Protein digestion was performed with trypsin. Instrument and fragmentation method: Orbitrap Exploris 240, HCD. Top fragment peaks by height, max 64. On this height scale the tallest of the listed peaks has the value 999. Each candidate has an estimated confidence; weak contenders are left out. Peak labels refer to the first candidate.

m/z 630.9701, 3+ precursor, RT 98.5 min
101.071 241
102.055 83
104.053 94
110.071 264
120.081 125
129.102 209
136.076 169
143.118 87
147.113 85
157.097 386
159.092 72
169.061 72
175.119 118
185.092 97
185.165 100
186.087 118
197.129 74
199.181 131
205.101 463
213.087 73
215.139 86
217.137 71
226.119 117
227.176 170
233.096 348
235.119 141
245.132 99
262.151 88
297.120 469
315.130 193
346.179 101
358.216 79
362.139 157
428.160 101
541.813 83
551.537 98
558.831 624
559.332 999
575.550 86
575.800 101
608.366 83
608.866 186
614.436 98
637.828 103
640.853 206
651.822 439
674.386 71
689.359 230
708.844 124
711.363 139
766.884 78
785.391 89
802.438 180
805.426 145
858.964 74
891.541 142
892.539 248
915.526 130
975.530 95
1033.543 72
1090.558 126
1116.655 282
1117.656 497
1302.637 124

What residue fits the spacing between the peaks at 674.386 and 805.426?
Peak-to-peak difference 131.040; matches methionine (M), residue mass 131.040.

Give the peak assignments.
102.055 -> imm E; 104.053 -> imm M; 129.102 -> y1-H2O; 147.113 -> y1; 205.101 -> a2; 233.096 -> b2; 362.139 -> b3; 651.822 -> y11^2; 674.386 -> y5; 708.844 -> y12^2; 805.426 -> y6; 975.530 -> y8; 1090.558 -> y9; 1302.637 -> y11

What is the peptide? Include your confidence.
TMEINPDN(+0.98)GIMEELRK
Est. probability: 99%

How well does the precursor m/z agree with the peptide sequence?
+1.1 ppm, based on a calculated m/z of 630.9694.

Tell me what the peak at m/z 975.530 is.
The peak at m/z 975.530 is the ion y8, which here means the last 8 residues (GIMEELRK), charge 1+.

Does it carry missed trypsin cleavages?
It contains 1, located after R15.